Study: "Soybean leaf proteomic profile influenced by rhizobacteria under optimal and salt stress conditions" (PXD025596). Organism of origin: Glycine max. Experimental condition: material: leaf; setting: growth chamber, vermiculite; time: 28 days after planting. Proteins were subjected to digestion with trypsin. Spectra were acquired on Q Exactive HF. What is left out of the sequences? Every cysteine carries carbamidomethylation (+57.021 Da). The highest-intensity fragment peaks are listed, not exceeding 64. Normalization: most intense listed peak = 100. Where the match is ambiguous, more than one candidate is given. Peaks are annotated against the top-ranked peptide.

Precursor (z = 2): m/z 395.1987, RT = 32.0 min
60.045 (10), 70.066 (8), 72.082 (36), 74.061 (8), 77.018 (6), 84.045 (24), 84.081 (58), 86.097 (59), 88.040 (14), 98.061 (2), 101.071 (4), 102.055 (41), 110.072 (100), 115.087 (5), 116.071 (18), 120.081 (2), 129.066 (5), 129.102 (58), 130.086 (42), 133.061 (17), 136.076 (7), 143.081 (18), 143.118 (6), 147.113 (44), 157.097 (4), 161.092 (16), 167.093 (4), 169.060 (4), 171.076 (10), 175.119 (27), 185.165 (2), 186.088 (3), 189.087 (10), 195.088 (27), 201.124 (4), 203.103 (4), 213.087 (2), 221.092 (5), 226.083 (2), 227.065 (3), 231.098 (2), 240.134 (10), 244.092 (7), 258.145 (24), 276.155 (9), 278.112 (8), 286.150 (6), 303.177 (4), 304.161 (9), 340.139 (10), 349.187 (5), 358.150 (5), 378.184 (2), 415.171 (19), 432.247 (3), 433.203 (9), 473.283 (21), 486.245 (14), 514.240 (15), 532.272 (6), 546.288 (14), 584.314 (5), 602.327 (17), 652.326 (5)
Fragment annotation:
* 110.072 = Imm-H
* 84.081 = Imm-K-NH3
* 129.102 = y1-H2O
* 147.113 = y1
* 130.086 = y1-NH3
* 102.055 = Imm-E
* 72.082 = Imm-V
* 195.088 = b2
* 84.045 = Imm-E-H2O
* 258.145 = y2-H2O
* 415.171 = b4
* 514.240 = b5
* 486.245 = a5
* 340.139 = b3-H2O
* 276.155 = y2
* 278.112 = internal GYG
* 136.076 = Imm-Y
* 358.150 = b3
* 652.326 = y6
* 167.093 = a2
* 432.247 = y4
Peptide: HGYGVEK (confidence 0.99)
Elemental formula: C35H52N10O11 | Precursor mass error: +1.4 ppm | Matched intensity: 58% | Neutral mass: 788.383 Da